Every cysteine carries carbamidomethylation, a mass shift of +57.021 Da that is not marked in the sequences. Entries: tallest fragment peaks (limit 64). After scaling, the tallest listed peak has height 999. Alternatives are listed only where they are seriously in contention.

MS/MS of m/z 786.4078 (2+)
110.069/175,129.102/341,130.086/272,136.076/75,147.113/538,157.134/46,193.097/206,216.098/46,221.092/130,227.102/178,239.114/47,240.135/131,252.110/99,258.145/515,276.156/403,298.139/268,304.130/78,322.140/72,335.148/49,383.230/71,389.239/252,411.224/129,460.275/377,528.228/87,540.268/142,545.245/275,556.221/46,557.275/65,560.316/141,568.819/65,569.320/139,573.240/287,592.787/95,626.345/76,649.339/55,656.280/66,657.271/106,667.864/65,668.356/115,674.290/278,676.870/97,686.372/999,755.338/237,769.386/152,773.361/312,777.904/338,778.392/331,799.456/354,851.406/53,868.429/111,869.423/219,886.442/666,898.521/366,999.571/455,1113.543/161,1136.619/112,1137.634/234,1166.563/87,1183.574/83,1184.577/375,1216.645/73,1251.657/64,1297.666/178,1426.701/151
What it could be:
1. GYTNHTVLPEALEK - very high
Monoisotopic mass: 1570.7991 Da; Matched intensity: 70%; Cleavages seen: 11 of 13; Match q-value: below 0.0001; Protein match: Alpha-1,4 glucan phosphorylase (SMACR_09126, A0A8S8ZGG3); Residues: 423-436; Organism: Sordaria macrospora; Precursor neutral mass: 1570.801 Da; Stretches of unproven order: G1-Y2, P9-E10
Fragment assignments:
110.069/175 <imm(H)>,129.102/341 <y1-18>,130.086/272 <y1-17>,136.076/75 <imm(Y)>,147.113/538 <y1>,157.134/46 <none>,193.097/206 <a2>,216.098/46 <internal-TN>,221.092/130 <b2>,227.102/178 <internal-PE>,239.114/47 <internal-HT>,240.135/131 <none>,252.110/99 <internal-NH>,258.145/515 <y2-18>,276.156/403 <y2>,298.139/268 <internal-PEA>,304.130/78 <b3-18>,322.140/72 <b3>,335.148/49 <none>,383.230/71 <none>,389.239/252 <y3>,411.224/129 <internal-LPEA>,460.275/377 <y4>,528.228/87 <none>,540.268/142 <internal-PEALE>,545.245/275 <a5>,556.221/46 <none>,557.275/65 <none>,560.316/141 <none>,568.819/65 <y10^2>,569.320/139 <none>,573.240/287 <b5>,592.787/95 <none>,626.345/76 <none>,649.339/55 <none>,656.280/66 <b6-18>,657.271/106 <none>,667.864/65 <none>,668.356/115 <y6-18>,674.290/278 <b6>,676.870/97 <none>,686.372/999 <y6>,755.338/237 <none>,769.386/152 <none>,773.361/312 <b7>,777.904/338 <none>,778.392/331 <none>,799.456/354 <y7>,851.406/53 <none>,868.429/111 <b8-18>,869.423/219 <b8-17>,886.442/666 <b8>,898.521/366 <y8>,999.571/455 <y9>,1113.543/161 <none>,1136.619/112 <none>,1137.634/234 <none>,1166.563/87 <none>,1183.574/83 <b11>,1184.577/375 <none>,1216.645/73 <none>,1251.657/64 <none>,1297.666/178 <none>,1426.701/151 <none>

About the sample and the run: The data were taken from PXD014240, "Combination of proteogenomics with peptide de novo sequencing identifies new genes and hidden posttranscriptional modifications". Biological source: Sordaria macrospora. Experimental condition: strain: R19027 (wild type); genotype: wild type; genome: PRJNA391581; material: mycelium; time: 7 days; medium: BMM liquid medium; method: trypsin digestion, pH 8. The digest was prepared with trypsin.